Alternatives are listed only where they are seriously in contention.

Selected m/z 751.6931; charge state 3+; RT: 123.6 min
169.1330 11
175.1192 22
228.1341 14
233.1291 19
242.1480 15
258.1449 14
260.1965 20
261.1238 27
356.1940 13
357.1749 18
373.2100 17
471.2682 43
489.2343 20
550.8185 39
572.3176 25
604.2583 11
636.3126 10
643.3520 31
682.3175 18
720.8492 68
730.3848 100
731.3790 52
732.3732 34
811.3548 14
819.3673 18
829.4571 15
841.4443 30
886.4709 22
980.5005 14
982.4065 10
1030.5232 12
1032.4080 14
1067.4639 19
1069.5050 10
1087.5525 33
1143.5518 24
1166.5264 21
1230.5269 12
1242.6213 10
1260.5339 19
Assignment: LNQPYC(cam)GYAVGGSGVSATPAQR 0.99
Modifications: carbamidomethylation on C6; Chemical formula: C96H149N29O32S; Calculated monoisotopic mass: 2252.0644 Da; Mass error: -3.1 ppm; Bond coverage: 12 of 21; Protein match: NLR family member X1 (NLRX1, Q86UT6); Residues: 326-347; Species: Homo sapiens; Neutral mass: 2252.057 Da
Peaks accounted for: 175.1192: y1; 228.1341: b2; 258.1449: VSA internal; 356.1940: b3; 357.1749: SATP internal; 471.2682: y4; 572.3176: y5; 643.3520: y6; 730.3848: y7; 829.4571: y8; 886.4709: y9; 1030.5232: y11; 1067.4639: b9; 1087.5525: y12; 1166.5264: b10

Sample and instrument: The sample was prepared from Homo sapiens. Sample details: material: high-grade serous ovarian tumour tissue; clinical group: high-grade serous ovarian cancer. Cleaved with trypsin. Peptide fragmentation: HCD.